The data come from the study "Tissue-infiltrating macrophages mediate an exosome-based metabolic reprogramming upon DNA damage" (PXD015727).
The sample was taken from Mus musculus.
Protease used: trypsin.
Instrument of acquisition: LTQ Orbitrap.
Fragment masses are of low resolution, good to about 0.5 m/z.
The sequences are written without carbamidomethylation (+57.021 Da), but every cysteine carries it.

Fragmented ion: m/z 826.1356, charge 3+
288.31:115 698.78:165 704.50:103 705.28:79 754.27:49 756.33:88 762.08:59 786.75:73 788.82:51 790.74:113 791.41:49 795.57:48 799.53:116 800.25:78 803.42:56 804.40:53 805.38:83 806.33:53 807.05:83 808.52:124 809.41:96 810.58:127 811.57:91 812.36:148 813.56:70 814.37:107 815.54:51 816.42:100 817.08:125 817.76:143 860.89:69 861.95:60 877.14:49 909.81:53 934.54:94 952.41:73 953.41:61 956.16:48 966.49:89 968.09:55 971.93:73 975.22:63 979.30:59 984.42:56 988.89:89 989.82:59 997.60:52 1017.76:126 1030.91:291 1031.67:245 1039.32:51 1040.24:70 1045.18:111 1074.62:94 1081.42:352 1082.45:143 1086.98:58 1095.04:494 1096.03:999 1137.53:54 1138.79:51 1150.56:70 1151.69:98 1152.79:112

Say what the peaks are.
- 288.31: y2 +LR
- 756.33: y6
- 997.60: y17 2+
- 952.41: b9
- 1081.42: b10 +E
- 704.50: b13 2+ +VAR
- 860.89: b16 2+ +LEA
- 909.81: b17 2+ +P
- 966.49: b18 2+ +L
- 1030.91: b19 2+ +E
- 1095.04: b20 2+ +E
- 1151.69: b21 2+ +L
- 934.54: b9-H2O
- 816.42: b15-H2O 2+
- 698.78: y12 2+ or y18 3+
- 1082.45: b10 M+1

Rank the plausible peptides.
[+42.0106]-AAQAVSLLREVARLEAPLEELR, 99%

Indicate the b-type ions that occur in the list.
b9, b10, b13, b16, b17, b18, b19, b20 and b21.

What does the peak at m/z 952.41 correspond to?
The peak at m/z 952.41 belongs to b9, i.e. the first 9 residues (AAQAVSLLR), charge 1+.

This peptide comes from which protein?
26S proteasome non-ATPase regulatory subunit 5 (Psmd5, Q8BJY1), residues 2 to 23.

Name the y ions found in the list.
y2, y6 and y17.